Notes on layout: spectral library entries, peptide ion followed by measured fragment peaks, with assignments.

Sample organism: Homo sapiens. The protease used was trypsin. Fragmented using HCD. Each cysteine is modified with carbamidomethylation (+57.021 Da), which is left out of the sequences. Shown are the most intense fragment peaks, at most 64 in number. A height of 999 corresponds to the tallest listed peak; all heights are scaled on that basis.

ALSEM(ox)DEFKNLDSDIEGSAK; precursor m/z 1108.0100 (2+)
105.6248   55 | 129.1026   716 y1-H2O |
129.9898   57 | 130.0866   220 y1-NH3 |
147.1130   541 y1 | 157.1341   382 a2 |
168.2599   59 | 168.5517   51 |
185.1288   354 b2 | 199.0722   78 internal SE-H2O |
200.1400   92 y2-H2O | 201.1255   125 y2-NH3 |
217.0824   81 internal SE | 218.1508   279 y2 |
243.1351   87 internal IE | 254.1496   73 b3-H2O |
263.0706   120 internal M(ox)D | 270.1453   53 |
272.1605   107 b3 | 276.1717   66 internal FK |
305.1824   341 y3 | 328.1157   65 |
362.2046   999 y4 | 374.1029   82 |
383.1931   93 b4-H2O | 392.1086   118 |
415.1475   75 | 431.1809   60 internal LDSD |
457.2108   53 | 473.2361   130 y5-H2O |
475.1883   79 | 479.1417   83 internal SEM(ox)D |
491.1841   57 | 491.2476   540 y5 |
507.1314   65 | 545.6294   62 |
604.3298   629 y6 | 644.8366   67 |
719.3553   104 y7 | 727.8251   61 |
792.3085   86 b7 | 802.7499   64 |
806.3925   482 y8 | 867.4044   59 |
921.4116   423 y9 | 981.5353   245 |
984.4622   74 | 1034.5028   247 y10 |
1067.0015   78 | 1076.0055   259 parent-CH4SO²⁺ |
1131.5149   89 y11-NH3 | 1148.5421   605 y11 |
1192.1698   71 | 1276.6346   356 y12 |
1423.7015   225 y13 | 1424.6791   93 |
1552.7767   73 | 1627.9297   77 |
1813.4781   72 | 1914.2640   72
Assignment confidence: very strong